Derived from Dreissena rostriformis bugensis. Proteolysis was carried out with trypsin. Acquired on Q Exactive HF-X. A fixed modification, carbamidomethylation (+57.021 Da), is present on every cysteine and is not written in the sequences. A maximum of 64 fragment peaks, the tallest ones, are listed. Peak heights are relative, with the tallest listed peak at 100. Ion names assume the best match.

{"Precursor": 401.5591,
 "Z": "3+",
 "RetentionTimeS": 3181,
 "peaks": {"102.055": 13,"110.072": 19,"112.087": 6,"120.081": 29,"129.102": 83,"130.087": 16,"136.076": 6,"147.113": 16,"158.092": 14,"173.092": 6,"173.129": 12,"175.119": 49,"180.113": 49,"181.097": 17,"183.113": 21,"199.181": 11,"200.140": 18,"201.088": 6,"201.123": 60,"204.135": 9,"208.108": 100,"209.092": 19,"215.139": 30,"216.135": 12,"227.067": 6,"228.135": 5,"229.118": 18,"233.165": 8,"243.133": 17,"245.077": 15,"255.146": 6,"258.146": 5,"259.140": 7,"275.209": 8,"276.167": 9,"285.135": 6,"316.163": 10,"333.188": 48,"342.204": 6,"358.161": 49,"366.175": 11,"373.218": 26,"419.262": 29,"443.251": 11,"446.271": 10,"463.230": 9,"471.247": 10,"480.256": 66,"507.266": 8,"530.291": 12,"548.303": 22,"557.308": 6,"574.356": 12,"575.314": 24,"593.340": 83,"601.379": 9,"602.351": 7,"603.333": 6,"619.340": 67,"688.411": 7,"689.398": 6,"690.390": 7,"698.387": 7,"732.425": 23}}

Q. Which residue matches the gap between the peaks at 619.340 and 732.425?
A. Here the gap is 113.085, a match for leucine or isoleucine (L/I) with its residue mass of 113.084.

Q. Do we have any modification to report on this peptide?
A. No, nothing to report.

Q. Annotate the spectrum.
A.
* 147.11 = y1 +K
* 275.21 = y2 +K
* 419.26 = y4 +GS
* 548.30 = y5 +E
* 619.34 = y6 +A
* 732.43 = y7 +I
* 243.13 = b2 +LE
* 358.16 = b3 +D
* 471.25 = b4 +L
* 129.10 = y1-H2O
* 130.09 = y1-NH3
* 530.29 = y5-H2O
* 215.14 = a2
* 443.25 = a4
* 342.20 = internal-DLI
* 102.06 = imm E

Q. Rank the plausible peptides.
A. LEDLIAEGSKK, confident, 99%

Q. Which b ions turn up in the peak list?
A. b2, b3 and b4.

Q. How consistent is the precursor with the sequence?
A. The calculated value is m/z 401.5591, and the resulting error is 0.0 ppm.

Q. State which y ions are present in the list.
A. y1, y2, y4, y5, y6 and y7.